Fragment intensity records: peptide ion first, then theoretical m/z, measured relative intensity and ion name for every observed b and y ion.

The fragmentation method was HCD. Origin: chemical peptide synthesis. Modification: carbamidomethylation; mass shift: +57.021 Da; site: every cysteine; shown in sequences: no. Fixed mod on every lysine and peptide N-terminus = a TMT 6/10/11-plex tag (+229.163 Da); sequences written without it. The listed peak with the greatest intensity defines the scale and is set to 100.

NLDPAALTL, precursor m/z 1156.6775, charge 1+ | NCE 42
m_z:233.150, height:3, ion:y2
m_z:344.213, height:100, ion:b1
m_z:457.297, height:26, ion:b2
m_z:572.324, height:98, ion:b3
m_z:669.377, height:9, ion:b4
m_z:740.414, height:14, ion:b5
m_z:811.451, height:5, ion:b6

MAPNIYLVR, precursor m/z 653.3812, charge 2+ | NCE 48
m_z:175.119, height:98, ion:y1
m_z:274.187, height:13, ion:y2
m_z:361.211, height:79, ion:b1
m_z:387.271, height:10, ion:y3
m_z:432.248, height:93, ion:b2
m_z:529.301, height:3, ion:b3
m_z:550.335, height:9, ion:y4
m_z:643.344, height:100, ion:b4
m_z:663.419, height:3, ion:y5
m_z:756.428, height:27, ion:b5
m_z:777.462, height:2, ion:y6
m_z:874.515, height:11, ion:y7
m_z:919.491, height:5, ion:b6
m_z:945.552, height:5, ion:y8

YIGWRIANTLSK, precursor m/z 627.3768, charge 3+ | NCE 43
m_z:376.276, height:54, ion:y1
m_z:393.234, height:100, ion:b1
m_z:453.263, height:17, ion:b5++
m_z:463.308, height:84, ion:y2
m_z:506.318, height:64, ion:b2
m_z:509.805, height:2, ion:b6++
m_z:545.324, height:3, ion:b7++
m_z:563.339, height:100, ion:b3
m_z:566.356, height:2, ion:y8++
m_z:576.392, height:32, ion:y3
m_z:602.345, height:7, ion:b8++
m_z:652.869, height:4, ion:b9++
m_z:677.440, height:18, ion:y4
m_z:687.906, height:6, ion:y10++
m_z:709.411, height:2, ion:b10++
m_z:744.448, height:6, ion:y11++
m_z:749.418, height:31, ion:b4
m_z:791.482, height:15, ion:y5
m_z:862.520, height:37, ion:y6
m_z:905.519, height:5, ion:b5
m_z:975.604, height:8, ion:y7
m_z:1089.641, height:4, ion:b7
m_z:1203.684, height:4, ion:b8
m_z:1304.731, height:5, ion:b9

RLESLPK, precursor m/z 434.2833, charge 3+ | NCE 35
m_z:193.639, height:8, ion:b1++
m_z:237.168, height:32, ion:y2++
m_z:250.181, height:2, ion:b2++
m_z:314.703, height:20, ion:b3++
m_z:358.219, height:24, ion:b4++
m_z:376.276, height:40, ion:y1
m_z:386.271, height:5, ion:b1
m_z:414.761, height:10, ion:b5++
m_z:458.289, height:1, ion:y6++
m_z:463.287, height:5, ion:b6++
m_z:473.328, height:100, ion:y2
m_z:586.413, height:3, ion:y3
m_z:628.398, height:5, ion:b3
m_z:673.445, height:6, ion:y4
m_z:715.430, height:11, ion:b4
m_z:802.487, height:2, ion:y5
m_z:828.514, height:11, ion:b5
m_z:915.571, height:2, ion:y6

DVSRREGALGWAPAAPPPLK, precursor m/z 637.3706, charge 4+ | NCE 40
m_z:293.710, height:38, ion:y3++
m_z:342.236, height:100, ion:y4++
m_z:345.197, height:7, ion:b1
m_z:376.276, height:40, ion:y1
m_z:390.763, height:34, ion:y5++
m_z:422.254, height:3, ion:b5++
m_z:424.240, height:3, ion:b10+++
m_z:444.266, height:1, ion:b2
m_z:486.267, height:8, ion:b11+++
m_z:489.360, height:20, ion:y2
m_z:509.946, height:17, ion:b12+++
m_z:542.297, height:10, ion:b13+++
m_z:550.804, height:1, ion:b8++
m_z:565.976, height:14, ion:b14+++
m_z:586.413, height:77, ion:y3
m_z:589.655, height:3, ion:b15+++
m_z:607.346, height:2, ion:b9++
m_z:635.857, height:10, ion:b10++
m_z:683.465, height:49, ion:y4
m_z:728.897, height:14, ion:b11++
m_z:764.415, height:23, ion:b12++
m_z:780.518, height:11, ion:y5
m_z:812.941, height:7, ion:b13++
m_z:848.460, height:19, ion:b14++
m_z:883.979, height:9, ion:b15++

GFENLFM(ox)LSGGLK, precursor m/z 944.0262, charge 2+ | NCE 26
m_z:287.192, height:15, ion:b1
m_z:376.276, height:100, ion:y1
m_z:434.260, height:28, ion:b2
m_z:489.360, height:17, ion:y2
m_z:546.381, height:30, ion:y3
m_z:563.303, height:76, ion:b3
m_z:603.403, height:57, ion:y4
m_z:677.346, height:38, ion:b4
m_z:690.435, height:82, ion:y5
m_z:790.430, height:73, ion:b5
m_z:803.519, height:48, ion:y6
m_z:937.498, height:69, ion:b6
m_z:950.554, height:37, ion:y7
m_z:1084.533, height:34, ion:b7
m_z:1097.623, height:49, ion:y8
m_z:1197.618, height:35, ion:b8
m_z:1210.707, height:15, ion:y9
m_z:1284.650, height:22, ion:b9
m_z:1324.750, height:28, ion:y10
m_z:1341.671, height:6, ion:b10
m_z:1398.693, height:6, ion:b11
m_z:1453.792, height:13, ion:y11
m_z:1511.777, height:27, ion:b12

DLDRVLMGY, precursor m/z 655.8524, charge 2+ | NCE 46
m_z:182.081, height:32, ion:y1
m_z:239.103, height:27, ion:y2
m_z:345.197, height:74, ion:b1
m_z:365.208, height:61, ion:b4++
m_z:370.143, height:6, ion:y3
m_z:414.742, height:8, ion:b5++
m_z:458.281, height:49, ion:b2
m_z:471.285, height:5, ion:b6++
m_z:483.227, height:9, ion:y4
m_z:536.805, height:1, ion:b7++
m_z:573.308, height:100, ion:b3
m_z:582.296, height:2, ion:y5
m_z:729.409, height:4, ion:b4
m_z:738.397, height:29, ion:y6
m_z:853.424, height:2, ion:y7
m_z:966.508, height:24, ion:y8

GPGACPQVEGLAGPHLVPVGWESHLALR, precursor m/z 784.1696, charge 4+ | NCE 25
m_z:175.119, height:6, ion:y1
m_z:287.192, height:1, ion:b1
m_z:288.203, height:1, ion:y2
m_z:305.195, height:4, ion:y5++
m_z:348.711, height:7, ion:y6++
m_z:359.240, height:6, ion:y3
m_z:413.233, height:3, ion:y7++
m_z:441.266, height:4, ion:b3
m_z:472.324, height:7, ion:y4
m_z:506.272, height:4, ion:y8++
m_z:512.303, height:26, ion:b4
m_z:534.783, height:6, ion:y9++
m_z:570.986, height:7, ion:y15+++
m_z:589.993, height:9, ion:y16+++
m_z:609.383, height:6, ion:y5
m_z:613.672, height:7, ion:y17+++
m_z:632.844, height:13, ion:y11++
m_z:651.367, height:3, ion:y18+++
m_z:670.374, height:10, ion:y19+++
m_z:672.334, height:100, ion:b5
m_z:682.378, height:4, ion:y12++
m_z:696.415, height:16, ion:y6
m_z:713.388, height:7, ion:y20+++
m_z:746.411, height:9, ion:y21+++
m_z:807.449, height:4, ion:y14++
m_z:821.448, height:35, ion:y23+++
m_z:825.458, height:12, ion:y7
m_z:829.420, height:3, ion:b15++
m_z:855.976, height:13, ion:y15++
m_z:884.486, height:28, ion:y16++
m_z:885.962, height:7, ion:b16++
m_z:888.118, height:7, ion:b24+++
m_z:897.445, height:21, ion:b7
m_z:917.478, height:4, ion:y26+++
m_z:920.005, height:25, ion:y17++
m_z:925.813, height:3, ion:b25+++
m_z:935.496, height:25, ion:b17++
m_z:949.492, height:4, ion:b26+++
m_z:949.829, height:4, ion:y27+++
m_z:976.547, height:7, ion:y18++
m_z:987.187, height:3, ion:b27+++
m_z:996.513, height:6, ion:b8
m_z:1005.058, height:44, ion:y19++
m_z:1011.537, height:4, ion:y8
m_z:1033.556, height:10, ion:b19++
m_z:1062.067, height:15, ion:b20++
m_z:1068.558, height:9, ion:y9
m_z:1069.579, height:60, ion:y20++
m_z:1119.113, height:34, ion:y21++
m_z:1125.556, height:3, ion:b9
m_z:1155.107, height:7, ion:b21++
m_z:1182.578, height:6, ion:b10
m_z:1183.142, height:4, ion:y22++
m_z:1219.628, height:4, ion:b22++
m_z:1231.669, height:21, ion:y23++
m_z:1263.144, height:3, ion:b23++
m_z:1264.680, height:25, ion:y11
m_z:1363.748, height:4, ion:y12
m_z:1366.699, height:3, ion:b12
m_z:1423.720, height:3, ion:b13

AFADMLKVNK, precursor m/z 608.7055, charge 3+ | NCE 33
m_z:301.207, height:17, ion:b1
m_z:376.276, height:8, ion:y1
m_z:473.826, height:8, ion:y4++
m_z:490.319, height:8, ion:y2
m_z:589.387, height:17, ion:y3
m_z:595.888, height:100, ion:y6++
m_z:618.365, height:25, ion:b7++
m_z:634.340, height:42, ion:b4
m_z:667.899, height:8, ion:b8++
m_z:688.920, height:8, ion:y8++
m_z:762.455, height:17, ion:y9++

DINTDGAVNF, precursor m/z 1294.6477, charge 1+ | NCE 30
m_z:280.129, height:2, ion:y2
m_z:345.197, height:46, ion:b1
m_z:458.281, height:29, ion:b2
m_z:572.324, height:34, ion:b3
m_z:673.372, height:17, ion:b4
m_z:788.399, height:100, ion:b5
m_z:845.420, height:37, ion:b6
m_z:916.457, height:84, ion:b7
m_z:1015.526, height:44, ion:b8
m_z:1129.569, height:19, ion:b9

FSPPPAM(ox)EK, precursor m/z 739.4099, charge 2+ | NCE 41
m_z:376.276, height:37, ion:y1
m_z:377.239, height:87, ion:b1
m_z:410.725, height:3, ion:y5++
m_z:459.252, height:16, ion:y6++
m_z:464.271, height:100, ion:b2
m_z:505.318, height:18, ion:y2
m_z:507.778, height:8, ion:y7++
m_z:561.323, height:9, ion:b3
m_z:652.354, height:2, ion:y3
m_z:658.376, height:3, ion:b4
m_z:820.444, height:10, ion:y5
m_z:826.466, height:7, ion:b6
m_z:917.496, height:11, ion:y6
m_z:1014.549, height:11, ion:y7
m_z:1101.581, height:2, ion:y8